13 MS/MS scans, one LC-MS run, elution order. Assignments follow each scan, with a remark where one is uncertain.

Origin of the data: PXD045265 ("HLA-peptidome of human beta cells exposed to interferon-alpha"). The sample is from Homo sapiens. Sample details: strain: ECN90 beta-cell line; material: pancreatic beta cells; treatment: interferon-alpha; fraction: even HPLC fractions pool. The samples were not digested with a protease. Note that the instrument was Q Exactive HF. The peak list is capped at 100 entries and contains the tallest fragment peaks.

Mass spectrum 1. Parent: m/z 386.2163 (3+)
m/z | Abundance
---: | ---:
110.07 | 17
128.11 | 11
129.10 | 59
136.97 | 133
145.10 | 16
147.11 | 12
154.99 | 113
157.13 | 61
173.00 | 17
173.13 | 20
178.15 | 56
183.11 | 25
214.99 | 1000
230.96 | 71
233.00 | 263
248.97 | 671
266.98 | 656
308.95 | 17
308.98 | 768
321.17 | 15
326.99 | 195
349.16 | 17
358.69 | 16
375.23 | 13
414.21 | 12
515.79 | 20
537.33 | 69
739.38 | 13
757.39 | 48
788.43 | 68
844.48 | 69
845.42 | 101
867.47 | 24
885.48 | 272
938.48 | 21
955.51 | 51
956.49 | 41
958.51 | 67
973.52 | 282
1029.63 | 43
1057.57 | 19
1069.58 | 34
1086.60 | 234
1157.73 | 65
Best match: VTAPGGHPRHK
ID confidence: 0.90
Theoretical neutral mass: 1155.6261 Da
Matched intensity: 10%
Measured neutral mass: 1155.627 Da
Annotated peaks: 110.07 immonium H, 129.10 y_1-18, 147.11 y_1, 173.13 a_2, 183.11 b_2-18, 537.33 y_4, 788.43 y_7, 885.48 y_8, 1057.57 y_10

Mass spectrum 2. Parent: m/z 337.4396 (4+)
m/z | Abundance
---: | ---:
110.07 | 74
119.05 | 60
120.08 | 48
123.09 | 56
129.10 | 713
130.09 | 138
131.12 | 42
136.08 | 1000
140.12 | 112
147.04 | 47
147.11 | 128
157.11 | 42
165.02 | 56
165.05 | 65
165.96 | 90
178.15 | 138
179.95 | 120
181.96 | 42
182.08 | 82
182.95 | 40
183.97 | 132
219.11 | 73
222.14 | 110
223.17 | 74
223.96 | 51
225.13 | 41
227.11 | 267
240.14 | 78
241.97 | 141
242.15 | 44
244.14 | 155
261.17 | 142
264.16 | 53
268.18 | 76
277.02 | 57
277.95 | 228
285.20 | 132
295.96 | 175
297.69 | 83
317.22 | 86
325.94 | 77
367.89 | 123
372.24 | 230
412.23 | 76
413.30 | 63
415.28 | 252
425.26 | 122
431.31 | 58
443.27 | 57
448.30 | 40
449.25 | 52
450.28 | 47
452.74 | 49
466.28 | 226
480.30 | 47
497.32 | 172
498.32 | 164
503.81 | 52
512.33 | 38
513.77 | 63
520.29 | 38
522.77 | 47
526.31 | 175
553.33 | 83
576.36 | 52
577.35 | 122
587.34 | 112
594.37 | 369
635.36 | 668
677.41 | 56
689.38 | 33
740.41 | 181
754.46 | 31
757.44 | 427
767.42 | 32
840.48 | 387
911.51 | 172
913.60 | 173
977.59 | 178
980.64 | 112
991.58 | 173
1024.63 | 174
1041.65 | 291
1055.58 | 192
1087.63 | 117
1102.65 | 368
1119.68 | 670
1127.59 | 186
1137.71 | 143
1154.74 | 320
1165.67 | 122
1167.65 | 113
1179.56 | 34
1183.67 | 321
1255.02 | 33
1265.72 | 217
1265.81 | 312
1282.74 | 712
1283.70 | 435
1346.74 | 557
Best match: SRKAM[Oxidation]YKRKY
ID confidence: 0.98
Theoretical neutral mass: 1345.7289 Da
Matched intensity: 33%
Measured neutral mass: 1345.729 Da
Annotated peaks: 136.08 immonium Y, 182.08 y_1, 222.14 b_4^2, 227.11 b_2-17, 244.14 b_2, 297.69 y_4^2, 372.24 b_3, 413.30 internal KRK, 415.28 a_4, 425.26 b_4-18, 443.27 b_4, 449.25 y_3-17, 452.74 y_6^2, 466.28 y_3, 526.31 b_5-64, 576.36 y_4-18, 577.35 y_4-17, 594.37 y_4, 689.38 b_6-64, 740.41 y_5-17, 757.44 y_5, 840.48 y_6-64, 911.51 y_7-64, 1165.67 b_9, 1346.74 p

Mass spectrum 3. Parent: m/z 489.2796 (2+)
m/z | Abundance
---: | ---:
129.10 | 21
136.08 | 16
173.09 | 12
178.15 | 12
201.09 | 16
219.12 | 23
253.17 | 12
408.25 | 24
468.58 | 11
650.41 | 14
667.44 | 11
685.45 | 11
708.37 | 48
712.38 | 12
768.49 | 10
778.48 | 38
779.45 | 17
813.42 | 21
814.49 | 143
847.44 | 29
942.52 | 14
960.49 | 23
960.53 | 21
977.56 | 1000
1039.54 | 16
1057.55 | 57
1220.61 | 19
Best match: IRGAIREY
ID confidence: 0.90
Theoretical neutral mass: 976.5454 Da
Matched intensity: 69%
Measured neutral mass: 976.545 Da
Annotated peaks: 136.08 immonium Y, 253.17 b_2-17, 650.41 b_6-17, 667.44 b_6, 708.37 y_6, 779.45 b_7-17, 847.44 y_7-17, 977.56 p

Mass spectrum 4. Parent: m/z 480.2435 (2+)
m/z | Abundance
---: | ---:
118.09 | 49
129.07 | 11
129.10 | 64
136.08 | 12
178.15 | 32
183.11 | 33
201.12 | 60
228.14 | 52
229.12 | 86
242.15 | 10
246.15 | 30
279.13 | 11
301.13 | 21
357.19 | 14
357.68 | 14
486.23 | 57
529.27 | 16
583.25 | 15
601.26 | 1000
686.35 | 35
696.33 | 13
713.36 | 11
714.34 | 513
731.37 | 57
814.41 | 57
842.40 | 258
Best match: REAEDLQV
ID confidence: 0.95
Theoretical neutral mass: 958.4720 Da
Matched intensity: 88%
Measured neutral mass: 958.472 Da
Annotated peaks: 118.09 y_1, 228.14 y_2-18, 229.12 y_2-17, 242.15 internal LQ, 246.15 y_2, 301.13 b_5^2, 357.19 b_3, 357.68 b_6^2, 486.23 b_4, 583.25 b_5-18, 601.26 b_5, 686.35 a_6, 696.33 b_6-18, 714.34 b_6, 814.41 a_7, 842.40 b_7

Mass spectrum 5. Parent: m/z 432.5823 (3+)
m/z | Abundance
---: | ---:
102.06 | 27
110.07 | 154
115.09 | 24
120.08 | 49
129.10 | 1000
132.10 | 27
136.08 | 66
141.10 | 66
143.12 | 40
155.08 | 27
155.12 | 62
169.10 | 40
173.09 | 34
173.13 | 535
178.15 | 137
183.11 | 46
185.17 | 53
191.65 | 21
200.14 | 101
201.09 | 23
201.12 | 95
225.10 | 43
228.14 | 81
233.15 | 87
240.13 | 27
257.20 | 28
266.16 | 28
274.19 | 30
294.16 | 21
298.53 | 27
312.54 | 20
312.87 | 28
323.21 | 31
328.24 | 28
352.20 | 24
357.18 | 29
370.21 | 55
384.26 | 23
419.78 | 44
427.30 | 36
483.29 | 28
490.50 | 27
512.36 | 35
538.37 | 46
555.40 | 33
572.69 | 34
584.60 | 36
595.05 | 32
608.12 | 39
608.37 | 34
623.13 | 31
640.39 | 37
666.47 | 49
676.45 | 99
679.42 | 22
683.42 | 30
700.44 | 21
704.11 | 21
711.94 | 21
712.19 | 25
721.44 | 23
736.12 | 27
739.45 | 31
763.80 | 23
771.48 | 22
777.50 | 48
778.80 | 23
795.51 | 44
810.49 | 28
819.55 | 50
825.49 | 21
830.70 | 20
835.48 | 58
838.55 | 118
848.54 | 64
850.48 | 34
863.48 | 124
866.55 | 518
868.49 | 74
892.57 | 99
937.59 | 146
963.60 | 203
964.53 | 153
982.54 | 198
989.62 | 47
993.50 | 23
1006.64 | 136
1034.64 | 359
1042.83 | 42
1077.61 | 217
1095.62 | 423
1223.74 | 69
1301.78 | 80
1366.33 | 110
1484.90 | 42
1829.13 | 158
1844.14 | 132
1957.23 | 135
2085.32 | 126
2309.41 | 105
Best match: TVLNEKQLHTL
ID confidence: 0.99
Theoretical neutral mass: 1294.7245 Da
Matched intensity: 27%
Measured neutral mass: 1294.725 Da
Annotated peaks: 102.06 immonium E, 110.07 immonium H, 132.10 y_1, 173.13 a_2, 183.11 b_2-18, 201.12 b_2, 233.15 y_2, 352.20 y_3-18, 357.18 internal LNE, 370.21 y_3, 483.29 y_4, 721.44 y_6-18, 739.45 y_6, 850.48 y_7-18, 868.49 y_7, 964.53 y_8-18, 982.54 y_8, 1077.61 y_9-18, 1095.62 y_9

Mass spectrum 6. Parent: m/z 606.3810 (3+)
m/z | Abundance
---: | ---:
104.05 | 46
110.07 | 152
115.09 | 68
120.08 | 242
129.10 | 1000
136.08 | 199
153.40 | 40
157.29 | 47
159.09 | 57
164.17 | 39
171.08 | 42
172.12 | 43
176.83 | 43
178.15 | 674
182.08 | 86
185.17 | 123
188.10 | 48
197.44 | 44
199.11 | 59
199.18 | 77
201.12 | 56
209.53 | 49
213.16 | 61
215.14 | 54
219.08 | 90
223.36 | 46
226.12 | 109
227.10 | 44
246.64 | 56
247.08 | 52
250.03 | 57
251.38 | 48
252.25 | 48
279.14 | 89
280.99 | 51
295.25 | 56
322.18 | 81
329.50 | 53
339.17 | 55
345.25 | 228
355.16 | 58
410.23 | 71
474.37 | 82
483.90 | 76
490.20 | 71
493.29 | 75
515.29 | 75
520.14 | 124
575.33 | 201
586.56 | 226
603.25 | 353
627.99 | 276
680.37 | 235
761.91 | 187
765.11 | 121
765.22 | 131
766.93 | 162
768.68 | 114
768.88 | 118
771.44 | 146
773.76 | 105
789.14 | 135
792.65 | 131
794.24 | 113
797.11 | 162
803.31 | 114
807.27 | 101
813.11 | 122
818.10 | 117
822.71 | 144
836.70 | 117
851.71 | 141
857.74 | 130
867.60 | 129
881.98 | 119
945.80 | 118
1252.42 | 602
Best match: unknown
Measured neutral mass: 1816.121 Da

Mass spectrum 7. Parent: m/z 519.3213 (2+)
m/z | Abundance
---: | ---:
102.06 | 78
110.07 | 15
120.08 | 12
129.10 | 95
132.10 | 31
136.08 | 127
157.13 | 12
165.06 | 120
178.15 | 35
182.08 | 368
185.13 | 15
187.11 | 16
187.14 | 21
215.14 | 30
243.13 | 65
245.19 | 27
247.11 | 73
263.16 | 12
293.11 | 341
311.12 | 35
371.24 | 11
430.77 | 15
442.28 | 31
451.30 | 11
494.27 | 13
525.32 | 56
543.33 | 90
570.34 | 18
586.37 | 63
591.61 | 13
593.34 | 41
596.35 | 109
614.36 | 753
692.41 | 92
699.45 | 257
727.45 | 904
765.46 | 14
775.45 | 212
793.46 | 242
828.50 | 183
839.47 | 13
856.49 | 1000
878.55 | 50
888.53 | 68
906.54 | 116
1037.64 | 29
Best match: KHLDVVTLL
ID confidence: 0.70
Next best: KLDHVVTII - 0.15; TLQHIVTLL - 0.05
The evidence is split between these peptides.
Measured neutral mass: 1036.628 Da
Annotated peaks (first sequence): 110.07 immonium H, 132.10 y_1, 245.19 y_2, 494.27 b_4, 593.34 b_5, 692.41 b_6, 765.46 a_7, 775.45 b_7-18, 793.46 b_7, 878.55 a_8, 888.53 b_8-18, 906.54 b_8, 1037.64 p

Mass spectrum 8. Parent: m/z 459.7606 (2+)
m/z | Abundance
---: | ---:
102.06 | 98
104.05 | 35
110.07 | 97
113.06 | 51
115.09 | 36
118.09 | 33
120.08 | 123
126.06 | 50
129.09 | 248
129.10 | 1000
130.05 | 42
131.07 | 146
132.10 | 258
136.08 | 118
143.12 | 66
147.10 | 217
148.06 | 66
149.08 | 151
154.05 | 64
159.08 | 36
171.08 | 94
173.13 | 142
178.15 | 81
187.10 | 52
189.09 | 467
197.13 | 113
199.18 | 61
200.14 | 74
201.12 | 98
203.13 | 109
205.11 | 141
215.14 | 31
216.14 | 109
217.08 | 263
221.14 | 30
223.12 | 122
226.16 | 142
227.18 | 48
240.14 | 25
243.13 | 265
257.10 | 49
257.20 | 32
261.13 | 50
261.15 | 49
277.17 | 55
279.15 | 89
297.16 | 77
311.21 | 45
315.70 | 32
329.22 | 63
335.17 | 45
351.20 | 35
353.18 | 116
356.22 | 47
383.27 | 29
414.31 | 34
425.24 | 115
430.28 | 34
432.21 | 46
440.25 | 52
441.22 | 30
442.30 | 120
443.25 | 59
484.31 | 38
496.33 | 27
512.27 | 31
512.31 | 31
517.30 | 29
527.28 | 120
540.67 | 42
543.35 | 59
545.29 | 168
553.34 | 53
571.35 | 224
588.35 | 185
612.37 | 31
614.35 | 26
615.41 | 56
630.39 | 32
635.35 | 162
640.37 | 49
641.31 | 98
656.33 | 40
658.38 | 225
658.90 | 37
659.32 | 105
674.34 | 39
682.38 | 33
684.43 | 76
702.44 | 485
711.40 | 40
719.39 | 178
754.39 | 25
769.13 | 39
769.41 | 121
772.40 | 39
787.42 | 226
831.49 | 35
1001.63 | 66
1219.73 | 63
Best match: SESKLLEI
ID confidence: 0.98
Theoretical neutral mass: 917.5070 Da
Matched intensity: 34%
Measured neutral mass: 917.507 Da
Annotated peaks: 102.06 immonium E, 132.10 y_1, 189.09 a_2, 217.08 b_2, 243.13 y_2-18, 261.15 y_2, 311.21 internal SKL-18, 329.22 internal SKL, 356.22 y_3-18, 432.21 b_4, 442.30 internal SKLL, 484.31 internal KLLE, 517.30 a_5, 527.28 b_5-18, 545.29 b_5, 615.41 y_5, 630.39 a_6, 640.37 b_6-18, 658.38 b_6, 684.43 y_6-18, 702.44 y_6, 769.41 b_7-18, 787.42 b_7, 831.49 y_7

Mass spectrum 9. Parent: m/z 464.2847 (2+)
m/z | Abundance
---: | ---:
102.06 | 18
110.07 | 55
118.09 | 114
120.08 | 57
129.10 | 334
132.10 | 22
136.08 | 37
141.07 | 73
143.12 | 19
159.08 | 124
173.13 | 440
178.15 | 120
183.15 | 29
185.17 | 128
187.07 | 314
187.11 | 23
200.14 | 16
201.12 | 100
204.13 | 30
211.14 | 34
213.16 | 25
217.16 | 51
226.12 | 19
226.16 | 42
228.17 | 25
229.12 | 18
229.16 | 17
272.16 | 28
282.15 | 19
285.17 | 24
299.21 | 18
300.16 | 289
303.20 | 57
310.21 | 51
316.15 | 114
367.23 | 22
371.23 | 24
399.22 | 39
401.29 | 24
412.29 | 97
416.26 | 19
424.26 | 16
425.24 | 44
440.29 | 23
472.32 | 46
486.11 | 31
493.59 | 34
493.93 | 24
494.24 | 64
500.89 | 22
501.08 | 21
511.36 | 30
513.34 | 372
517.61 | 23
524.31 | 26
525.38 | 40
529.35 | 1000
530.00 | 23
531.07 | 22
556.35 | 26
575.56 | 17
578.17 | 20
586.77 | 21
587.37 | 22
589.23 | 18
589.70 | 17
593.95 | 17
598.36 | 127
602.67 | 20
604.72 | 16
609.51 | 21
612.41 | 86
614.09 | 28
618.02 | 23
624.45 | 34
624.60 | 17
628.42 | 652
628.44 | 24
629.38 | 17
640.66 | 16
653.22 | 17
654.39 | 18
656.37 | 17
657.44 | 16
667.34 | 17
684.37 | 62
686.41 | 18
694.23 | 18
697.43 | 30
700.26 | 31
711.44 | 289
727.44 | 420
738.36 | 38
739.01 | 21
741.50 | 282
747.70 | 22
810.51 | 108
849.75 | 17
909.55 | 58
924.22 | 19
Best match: GELVGARLI
ID confidence: 0.95
Theoretical neutral mass: 926.5549 Da
Matched intensity: 38%
Measured neutral mass: 926.555 Da
Annotated peaks: 102.06 immonium E, 132.10 y_1, 159.08 a_2, 187.07 b_2, 272.16 a_3, 282.15 b_3-18, 285.17 internal GAR, 300.16 b_3, 371.23 a_4, 399.22 b_4, 401.29 y_3, 472.32 y_4, 529.35 y_5, 628.42 y_6, 741.50 y_7

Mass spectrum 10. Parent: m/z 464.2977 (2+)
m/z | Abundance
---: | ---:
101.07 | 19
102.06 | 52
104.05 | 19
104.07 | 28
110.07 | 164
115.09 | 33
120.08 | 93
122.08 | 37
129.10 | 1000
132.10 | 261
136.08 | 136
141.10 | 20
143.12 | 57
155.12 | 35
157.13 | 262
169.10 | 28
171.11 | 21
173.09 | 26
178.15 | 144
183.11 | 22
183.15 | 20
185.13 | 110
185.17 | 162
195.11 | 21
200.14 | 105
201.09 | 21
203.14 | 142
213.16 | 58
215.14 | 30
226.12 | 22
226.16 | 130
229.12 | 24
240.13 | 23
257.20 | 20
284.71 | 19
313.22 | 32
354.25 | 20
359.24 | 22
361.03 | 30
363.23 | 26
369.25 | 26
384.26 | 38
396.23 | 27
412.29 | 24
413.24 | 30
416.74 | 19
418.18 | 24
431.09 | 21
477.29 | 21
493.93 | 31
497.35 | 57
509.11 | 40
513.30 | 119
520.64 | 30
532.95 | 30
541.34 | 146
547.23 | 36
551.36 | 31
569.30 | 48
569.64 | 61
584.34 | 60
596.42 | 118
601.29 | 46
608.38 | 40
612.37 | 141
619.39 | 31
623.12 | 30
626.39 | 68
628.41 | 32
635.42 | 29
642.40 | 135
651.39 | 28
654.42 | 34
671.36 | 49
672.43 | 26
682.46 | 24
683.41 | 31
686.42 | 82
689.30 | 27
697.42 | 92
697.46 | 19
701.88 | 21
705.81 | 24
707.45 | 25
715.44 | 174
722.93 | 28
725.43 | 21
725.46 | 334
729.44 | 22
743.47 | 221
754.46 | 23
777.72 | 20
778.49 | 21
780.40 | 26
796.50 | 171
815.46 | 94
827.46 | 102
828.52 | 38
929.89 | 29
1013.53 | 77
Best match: ALAKLVEAI
ID confidence: 0.95
Theoretical neutral mass: 926.5801 Da
Matched intensity: 29%
Measured neutral mass: 926.581 Da
Annotated peaks: 102.06 immonium E, 132.10 y_1, 157.13 a_2, 185.13 b_2, 203.14 y_2, 313.22 internal LAK, 363.23 b_7^2, 384.26 b_4, 412.29 internal AKLV, 413.24 y_4-18, 497.35 b_5, 596.42 b_6, 654.42 y_6-18, 672.43 y_6, 697.46 a_7, 707.45 b_7-18, 725.46 b_7, 743.47 y_7, 778.49 b_8-18, 796.50 b_8

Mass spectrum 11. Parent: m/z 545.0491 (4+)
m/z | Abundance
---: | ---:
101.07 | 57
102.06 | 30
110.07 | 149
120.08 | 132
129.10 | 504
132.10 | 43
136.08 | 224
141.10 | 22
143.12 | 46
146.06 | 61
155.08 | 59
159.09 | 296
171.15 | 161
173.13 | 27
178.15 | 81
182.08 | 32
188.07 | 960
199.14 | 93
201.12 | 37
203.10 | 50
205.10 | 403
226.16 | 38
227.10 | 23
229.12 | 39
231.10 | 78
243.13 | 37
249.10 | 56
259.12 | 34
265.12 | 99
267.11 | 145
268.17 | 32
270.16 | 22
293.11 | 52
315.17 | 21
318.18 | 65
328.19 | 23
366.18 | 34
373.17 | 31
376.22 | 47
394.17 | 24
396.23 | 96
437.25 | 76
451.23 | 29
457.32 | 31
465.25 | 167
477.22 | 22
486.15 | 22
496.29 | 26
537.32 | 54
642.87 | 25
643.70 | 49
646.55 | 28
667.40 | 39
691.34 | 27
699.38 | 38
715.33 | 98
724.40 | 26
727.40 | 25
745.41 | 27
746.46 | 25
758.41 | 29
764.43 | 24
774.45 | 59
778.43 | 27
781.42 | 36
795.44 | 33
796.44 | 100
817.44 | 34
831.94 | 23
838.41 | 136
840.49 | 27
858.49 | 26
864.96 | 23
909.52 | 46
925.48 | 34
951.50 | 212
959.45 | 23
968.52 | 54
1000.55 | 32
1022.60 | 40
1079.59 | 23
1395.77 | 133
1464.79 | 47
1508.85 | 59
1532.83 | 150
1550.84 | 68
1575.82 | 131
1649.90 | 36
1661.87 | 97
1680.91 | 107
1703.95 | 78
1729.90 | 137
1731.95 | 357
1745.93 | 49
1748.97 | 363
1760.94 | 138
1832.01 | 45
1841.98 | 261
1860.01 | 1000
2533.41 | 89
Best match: none found
Measured neutral mass: 2176.167 Da

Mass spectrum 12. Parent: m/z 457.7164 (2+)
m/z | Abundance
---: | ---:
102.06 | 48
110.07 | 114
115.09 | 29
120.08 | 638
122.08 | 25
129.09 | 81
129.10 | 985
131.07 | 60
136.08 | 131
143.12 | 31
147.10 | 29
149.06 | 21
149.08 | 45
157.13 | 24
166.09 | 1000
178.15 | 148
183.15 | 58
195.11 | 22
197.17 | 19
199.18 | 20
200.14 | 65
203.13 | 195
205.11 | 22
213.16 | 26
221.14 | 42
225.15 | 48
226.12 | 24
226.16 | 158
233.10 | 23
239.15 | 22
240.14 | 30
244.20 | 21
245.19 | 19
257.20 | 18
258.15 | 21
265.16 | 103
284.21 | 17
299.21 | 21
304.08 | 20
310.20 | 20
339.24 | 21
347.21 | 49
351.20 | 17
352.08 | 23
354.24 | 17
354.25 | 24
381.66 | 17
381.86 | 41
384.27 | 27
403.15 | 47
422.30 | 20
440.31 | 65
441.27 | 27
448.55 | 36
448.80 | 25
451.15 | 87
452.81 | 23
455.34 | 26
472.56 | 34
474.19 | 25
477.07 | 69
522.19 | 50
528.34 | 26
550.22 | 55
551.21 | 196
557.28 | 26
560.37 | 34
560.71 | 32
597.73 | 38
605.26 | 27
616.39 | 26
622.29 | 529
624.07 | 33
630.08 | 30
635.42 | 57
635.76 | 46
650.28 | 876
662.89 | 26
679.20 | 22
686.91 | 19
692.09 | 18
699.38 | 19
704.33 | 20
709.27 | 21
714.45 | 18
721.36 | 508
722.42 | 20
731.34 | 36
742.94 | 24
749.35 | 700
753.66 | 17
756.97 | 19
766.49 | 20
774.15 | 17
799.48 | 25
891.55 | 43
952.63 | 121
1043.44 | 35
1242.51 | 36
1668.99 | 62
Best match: unassigned
Measured neutral mass: 913.418 Da

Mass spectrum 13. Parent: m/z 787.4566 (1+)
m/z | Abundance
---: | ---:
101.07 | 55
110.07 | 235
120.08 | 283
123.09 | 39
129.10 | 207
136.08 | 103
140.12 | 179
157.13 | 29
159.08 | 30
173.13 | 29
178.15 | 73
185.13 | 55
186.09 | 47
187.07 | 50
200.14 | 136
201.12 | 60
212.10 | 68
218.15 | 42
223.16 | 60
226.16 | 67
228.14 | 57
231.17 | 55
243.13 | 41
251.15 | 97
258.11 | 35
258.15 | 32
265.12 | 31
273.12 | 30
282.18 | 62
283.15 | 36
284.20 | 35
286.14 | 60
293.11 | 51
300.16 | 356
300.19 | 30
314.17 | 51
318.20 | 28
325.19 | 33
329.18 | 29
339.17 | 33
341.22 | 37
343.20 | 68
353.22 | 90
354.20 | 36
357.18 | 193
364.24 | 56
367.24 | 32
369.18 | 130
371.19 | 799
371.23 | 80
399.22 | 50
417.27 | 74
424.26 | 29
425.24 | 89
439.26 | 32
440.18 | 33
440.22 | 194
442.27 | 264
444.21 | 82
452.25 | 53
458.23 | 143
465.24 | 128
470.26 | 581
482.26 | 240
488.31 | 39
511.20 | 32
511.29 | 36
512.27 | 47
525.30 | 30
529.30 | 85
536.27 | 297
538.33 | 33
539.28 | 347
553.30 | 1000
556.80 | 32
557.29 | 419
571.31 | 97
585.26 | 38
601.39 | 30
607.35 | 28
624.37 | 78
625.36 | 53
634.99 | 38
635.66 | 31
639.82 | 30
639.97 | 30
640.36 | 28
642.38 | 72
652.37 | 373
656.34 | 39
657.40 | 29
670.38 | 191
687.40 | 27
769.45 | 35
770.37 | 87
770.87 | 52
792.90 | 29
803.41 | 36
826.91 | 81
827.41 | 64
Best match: GEIAVSIV
ID confidence: 0.95
Theoretical neutral mass: 786.4487 Da
Matched intensity: 40%
Measured neutral mass: 786.449 Da
Annotated peaks: 159.08 a_2, 187.07 b_2, 231.17 y_2, 258.15 internal AVS, 284.20 internal IAV, 300.16 b_3, 300.19 y_3-18, 314.17 internal EIA, 318.20 y_3, 343.20 a_4, 371.19 b_4, 371.23 internal IAVS, 417.27 y_4, 442.27 a_5, 452.25 b_5-18, 470.26 b_5, 488.31 y_5, 529.30 a_6, 539.28 b_6-18, 557.29 b_6, 601.39 y_6, 642.38 a_7, 652.37 b_7-18, 670.38 b_7, 769.45 p-18